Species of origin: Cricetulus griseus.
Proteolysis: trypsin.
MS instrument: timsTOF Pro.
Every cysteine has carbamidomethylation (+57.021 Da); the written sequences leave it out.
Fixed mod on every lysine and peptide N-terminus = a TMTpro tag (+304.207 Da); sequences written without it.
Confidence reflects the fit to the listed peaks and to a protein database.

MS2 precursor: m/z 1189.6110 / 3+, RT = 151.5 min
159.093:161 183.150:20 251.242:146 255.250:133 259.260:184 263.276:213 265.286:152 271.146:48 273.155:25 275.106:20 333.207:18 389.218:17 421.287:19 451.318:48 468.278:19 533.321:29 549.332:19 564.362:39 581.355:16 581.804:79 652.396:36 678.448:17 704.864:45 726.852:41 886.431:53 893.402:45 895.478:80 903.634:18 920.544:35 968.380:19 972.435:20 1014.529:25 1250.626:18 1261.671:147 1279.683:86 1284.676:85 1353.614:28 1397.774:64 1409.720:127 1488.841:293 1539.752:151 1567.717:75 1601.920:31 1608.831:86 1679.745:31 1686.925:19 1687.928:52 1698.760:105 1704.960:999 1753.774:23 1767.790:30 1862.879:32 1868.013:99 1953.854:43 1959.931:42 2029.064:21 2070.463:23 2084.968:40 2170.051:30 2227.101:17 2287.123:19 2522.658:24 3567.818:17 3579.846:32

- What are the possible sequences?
  - YLAGADPSTVEMCYPPIIQSGGNYNLK (99%)

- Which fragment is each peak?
  - y1, 451.318
- b1, 468.278
- b2, 581.355
- b3, 652.396
- y3, 678.448
- b6, 895.478
- y15 2+, 1014.529
- b10-H2O, 1261.671
- b10, 1279.683
- y9, 1284.676
- y10, 1397.774
- b12, 1539.752
- y13-H2O, 1686.925
- y13-NH3, 1687.928
- y13, 1704.960
- b14, 1862.879
- y14, 1868.013
- b15, 1959.931
- b17, 2170.051